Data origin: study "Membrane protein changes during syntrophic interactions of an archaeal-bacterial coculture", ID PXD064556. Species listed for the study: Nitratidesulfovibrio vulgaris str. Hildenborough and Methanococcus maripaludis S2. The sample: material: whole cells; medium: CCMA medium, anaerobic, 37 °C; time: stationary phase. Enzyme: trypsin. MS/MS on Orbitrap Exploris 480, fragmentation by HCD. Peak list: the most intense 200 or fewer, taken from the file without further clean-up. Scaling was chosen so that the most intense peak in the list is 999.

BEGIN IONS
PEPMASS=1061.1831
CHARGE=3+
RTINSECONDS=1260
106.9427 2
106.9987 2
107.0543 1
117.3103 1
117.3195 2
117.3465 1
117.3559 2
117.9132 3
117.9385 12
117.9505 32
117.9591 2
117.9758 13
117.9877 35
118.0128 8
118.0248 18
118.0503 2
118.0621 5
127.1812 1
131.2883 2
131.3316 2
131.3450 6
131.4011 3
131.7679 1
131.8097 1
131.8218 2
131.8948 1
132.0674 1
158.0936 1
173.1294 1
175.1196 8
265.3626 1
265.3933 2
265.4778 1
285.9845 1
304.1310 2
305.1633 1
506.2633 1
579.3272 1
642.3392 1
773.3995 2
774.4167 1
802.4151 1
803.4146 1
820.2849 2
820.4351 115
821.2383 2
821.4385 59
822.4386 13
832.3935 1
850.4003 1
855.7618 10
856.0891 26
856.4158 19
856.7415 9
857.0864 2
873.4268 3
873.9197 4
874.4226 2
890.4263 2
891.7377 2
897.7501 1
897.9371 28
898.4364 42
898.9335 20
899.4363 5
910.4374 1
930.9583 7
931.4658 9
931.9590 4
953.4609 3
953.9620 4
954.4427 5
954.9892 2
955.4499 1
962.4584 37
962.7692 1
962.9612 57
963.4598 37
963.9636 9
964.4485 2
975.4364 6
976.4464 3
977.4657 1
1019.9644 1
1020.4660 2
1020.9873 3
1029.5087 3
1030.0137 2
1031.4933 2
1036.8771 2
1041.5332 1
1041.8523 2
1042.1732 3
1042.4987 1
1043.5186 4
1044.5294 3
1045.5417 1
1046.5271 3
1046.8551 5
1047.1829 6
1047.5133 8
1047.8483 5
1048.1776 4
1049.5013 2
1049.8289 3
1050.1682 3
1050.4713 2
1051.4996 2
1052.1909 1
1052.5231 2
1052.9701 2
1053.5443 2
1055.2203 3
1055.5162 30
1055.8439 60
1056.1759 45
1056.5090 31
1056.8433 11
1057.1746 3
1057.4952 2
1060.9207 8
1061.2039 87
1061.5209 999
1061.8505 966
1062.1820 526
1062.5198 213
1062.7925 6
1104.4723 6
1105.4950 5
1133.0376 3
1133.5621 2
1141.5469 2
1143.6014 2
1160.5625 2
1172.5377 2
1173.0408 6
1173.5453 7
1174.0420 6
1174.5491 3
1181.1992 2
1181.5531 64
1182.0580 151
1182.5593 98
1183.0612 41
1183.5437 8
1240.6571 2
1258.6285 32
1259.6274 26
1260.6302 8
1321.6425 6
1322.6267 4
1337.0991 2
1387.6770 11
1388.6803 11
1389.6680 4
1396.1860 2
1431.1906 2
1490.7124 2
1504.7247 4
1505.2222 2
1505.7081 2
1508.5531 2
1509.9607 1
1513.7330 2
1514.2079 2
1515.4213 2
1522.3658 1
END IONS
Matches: {"MATVVDRQNKDEPGYRPMSADPGSSVAFR": 0.90}
PTMs: none
Molecular formula: C134H213N41O45S2
Calculated mass: 3180.5081 Da
Precursor mass error: +6.1 ppm
Matched intensity: 22%
Species: Nitratidesulfovibrio vulgaris
Peak annotations:
y(1) +R 175.1196
y(5) 579.3272
y(8) +PGS 820.4351
y(17)^2 897.9371
y(18)^2 +E 962.4584
y(19)^2 +D 1019.9644
b(3) +MAT 304.1310
b(7) 773.3995
b(10) +QNK 1143.6014
b(11) +D 1258.6285
b(12) +E 1387.6770
b(16)^2 930.9583
b(21)^2 1181.5531
y(1)-NH3 158.0936
y(2)-NH3 305.1633
y(8)-NH3 803.4146
y(18)-H2O^2 953.4609
y(26)-NH3^2 1431.1906
b(21)-NH3^2 1173.0408
b(25)-NH3^2 1337.0991
y(8) iso1 821.4385
y(8) iso2 822.4386
y(17)^2 iso1 898.4364
y(17)^2 iso2 898.9335
y(17)^2 iso3 899.4363
b(16)^2 iso1 931.4658
b(16)^2 iso2 931.9590
y(18)-H2O^2 iso1 953.9620
y(18)^2 iso1 962.9612
y(18)^2 iso2 963.4598
y(18)^2 iso3 963.9636
y(19)^2 iso1 1020.4660
b(21)-NH3^2 iso1 1173.5453
b(21)-NH3^2 iso2 1174.0420
b(21)-NH3^2 iso3 1174.5491
b(21)^2 iso1 1182.0580
b(21)^2 iso2 1182.5593
b(21)^2 iso3 1183.0612
b(11) iso1 1259.6274
b(11) iso2 1260.6302
b(12) iso1 1388.6803